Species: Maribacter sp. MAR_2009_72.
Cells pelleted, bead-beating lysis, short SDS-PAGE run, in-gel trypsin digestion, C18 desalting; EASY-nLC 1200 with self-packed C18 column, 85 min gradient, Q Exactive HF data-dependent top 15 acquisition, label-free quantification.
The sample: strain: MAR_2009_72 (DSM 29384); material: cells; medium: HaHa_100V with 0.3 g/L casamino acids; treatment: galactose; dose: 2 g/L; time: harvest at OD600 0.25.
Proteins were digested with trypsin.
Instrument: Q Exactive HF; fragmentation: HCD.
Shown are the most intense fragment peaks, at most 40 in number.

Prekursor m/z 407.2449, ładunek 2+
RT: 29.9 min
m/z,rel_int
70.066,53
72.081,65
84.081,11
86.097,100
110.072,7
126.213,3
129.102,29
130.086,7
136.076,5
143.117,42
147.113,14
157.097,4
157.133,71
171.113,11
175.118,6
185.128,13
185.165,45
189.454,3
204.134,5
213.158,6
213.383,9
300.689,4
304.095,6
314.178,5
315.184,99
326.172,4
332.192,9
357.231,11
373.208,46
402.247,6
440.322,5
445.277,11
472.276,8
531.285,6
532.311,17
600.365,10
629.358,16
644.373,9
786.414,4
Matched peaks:
  147.113 y1 +K
  204.134 y2 +G
  332.192 y3 +Q
  445.277 y4 +L
  532.311 y5 +S
  629.358 y6 +P
  315.184 y6^2
  185.128 b2 +AL
  129.102 y1-H2O
  130.086 y1-NH3
  157.133 a2
  70.066 imm. P
  84.081 imm. K-NH3
  86.097 imm. L/I
Proposed peptide: ALPSLQGK
Match confidence: 0.99
Molecular formula: C36H64N10O11
Monoisotopic mass: 812.4756 Da
Backbone bonds with an ion: 6 of 7
Observed mass: 812.475 Da